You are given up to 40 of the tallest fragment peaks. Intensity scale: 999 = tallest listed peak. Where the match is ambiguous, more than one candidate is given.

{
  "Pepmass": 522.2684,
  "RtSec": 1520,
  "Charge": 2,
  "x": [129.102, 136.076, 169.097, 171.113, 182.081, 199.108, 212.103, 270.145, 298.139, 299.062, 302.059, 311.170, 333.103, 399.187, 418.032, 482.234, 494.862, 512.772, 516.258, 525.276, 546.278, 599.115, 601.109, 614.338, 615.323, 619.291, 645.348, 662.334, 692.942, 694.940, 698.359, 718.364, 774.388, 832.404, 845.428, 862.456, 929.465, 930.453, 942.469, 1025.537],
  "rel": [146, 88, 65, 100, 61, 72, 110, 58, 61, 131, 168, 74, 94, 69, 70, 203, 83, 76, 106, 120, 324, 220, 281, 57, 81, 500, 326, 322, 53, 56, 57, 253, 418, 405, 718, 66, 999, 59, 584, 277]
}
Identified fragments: 171.11 is a2, 199.11 is b2, 270.15 is b3, 298.14 is int. PAE, 399.19 is b4, 546.28 is y4, 645.35 is y5, 774.39 is y6, 845.43 is y7, 942.47 is y8
Shortlist:
- TPAEVSHRF (confidence 0.99)
PTMs: none
Calculated monoisotopic mass: 1042.5196 Da
Cleavages seen: 5 of 8
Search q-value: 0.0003
Source protein: GON-4-like protein (GON4L, Q3T8J9)
Organism: Homo sapiens
Observed mass: 1042.522 Da
Order taken from the database: S6-F9

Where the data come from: Organism(s): Homo sapiens. Sample details: strain: C1R.B*35:01; material: B-lymphoblastoid cells; genotype: transfected with HLA-B*35:01; treatment: uninfected; extract: HLA class I peptides immunopurified with W6/32 antibody; fraction: pool 1. Prep note: protease digestion skipped. The instrument used was Q Exactive.